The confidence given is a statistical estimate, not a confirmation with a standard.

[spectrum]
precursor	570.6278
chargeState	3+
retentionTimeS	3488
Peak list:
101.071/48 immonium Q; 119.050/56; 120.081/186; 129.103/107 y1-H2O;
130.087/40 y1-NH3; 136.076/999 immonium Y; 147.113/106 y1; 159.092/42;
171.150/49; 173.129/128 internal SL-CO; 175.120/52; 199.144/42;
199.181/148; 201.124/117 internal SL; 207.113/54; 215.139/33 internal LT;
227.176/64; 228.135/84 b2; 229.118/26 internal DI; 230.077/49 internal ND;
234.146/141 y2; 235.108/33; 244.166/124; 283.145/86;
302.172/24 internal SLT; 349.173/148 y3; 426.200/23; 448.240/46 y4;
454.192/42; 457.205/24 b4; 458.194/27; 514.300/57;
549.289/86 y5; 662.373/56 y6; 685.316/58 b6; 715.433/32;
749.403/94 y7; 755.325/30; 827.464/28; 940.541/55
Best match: VQNDIDIYSLTVDSK (near certain, 99%)
Modified residues: none
Elemental formula: C74H120N18O28
Theoretical neutral mass: 1708.8519 Da
Explained intensity: 66%
Backbone bonds with an ion: 10 of 14
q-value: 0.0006
From protein: Inter-alpha-trypsin inhibitor heavy chain H4 (ITIH4, Q3T052)
Protein positions: 30-44
Observed mass: 1708.862 Da
Order not shown by the fragments: V1-Q2, N3-D4, I5-D6, I7-Y8

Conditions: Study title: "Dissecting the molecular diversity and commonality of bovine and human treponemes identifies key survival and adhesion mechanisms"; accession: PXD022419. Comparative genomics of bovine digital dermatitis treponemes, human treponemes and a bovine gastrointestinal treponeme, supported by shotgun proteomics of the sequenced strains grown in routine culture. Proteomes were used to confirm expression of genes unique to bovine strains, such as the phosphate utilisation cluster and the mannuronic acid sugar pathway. Sample conditions: organism: Treponema sp. T19; material: cell pellet. Digestion enzyme: trypsin. Spectrometer: Q Exactive.